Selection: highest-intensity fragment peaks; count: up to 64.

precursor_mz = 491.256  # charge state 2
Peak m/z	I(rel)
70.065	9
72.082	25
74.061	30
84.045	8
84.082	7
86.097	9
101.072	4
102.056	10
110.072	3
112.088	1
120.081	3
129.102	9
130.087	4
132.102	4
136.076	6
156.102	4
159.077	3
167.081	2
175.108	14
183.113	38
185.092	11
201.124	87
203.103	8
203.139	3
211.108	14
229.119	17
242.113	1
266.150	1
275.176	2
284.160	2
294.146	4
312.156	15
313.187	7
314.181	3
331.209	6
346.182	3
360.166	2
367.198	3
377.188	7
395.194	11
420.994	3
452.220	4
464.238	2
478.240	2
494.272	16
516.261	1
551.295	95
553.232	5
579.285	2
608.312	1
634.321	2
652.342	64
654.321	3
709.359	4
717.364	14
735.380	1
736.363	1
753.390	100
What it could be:
1. EVTTGYRGV (high)
Mods: none; Formula: C42H68N12O15; Theoretical neutral mass: 980.4927 Da; Intensity explained: 76%; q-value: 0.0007; Protein: EH domain-binding protein 1-like protein 1 (EHBP1L1, Q8N3D4); Location: 1049-1057; Measured neutral mass: 980.497 Da
Labelled peaks: 72.082 is imm V, 74.061 is imm T, 84.045 is imm E-H2O, 102.056 is a1, 112.088 is imm R-NH3, 136.076 is imm Y, 159.077 is internal TG, 175.108 is y2, 185.092 is internal TT-H2O, 201.124 is a2, 203.103 is internal TT, 211.108 is b2-H2O, 229.119 is b2, 312.156 is b3-H2O, 314.181 is y3-NH3, 331.209 is y3, 395.194 is b7-H2O^2, 478.240 is internal TGYR, 494.272 is y4, 551.295 is y5, 652.342 is y6, 735.380 is y7-H2O, 736.363 is y7-NH3, 753.390 is y7

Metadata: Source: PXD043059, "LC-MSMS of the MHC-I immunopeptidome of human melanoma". The sample under study is from Homo sapiens. The sample: extract: MHC class I immunoprecipitated peptides. Protease: none. Note that the instrument was orbitrap.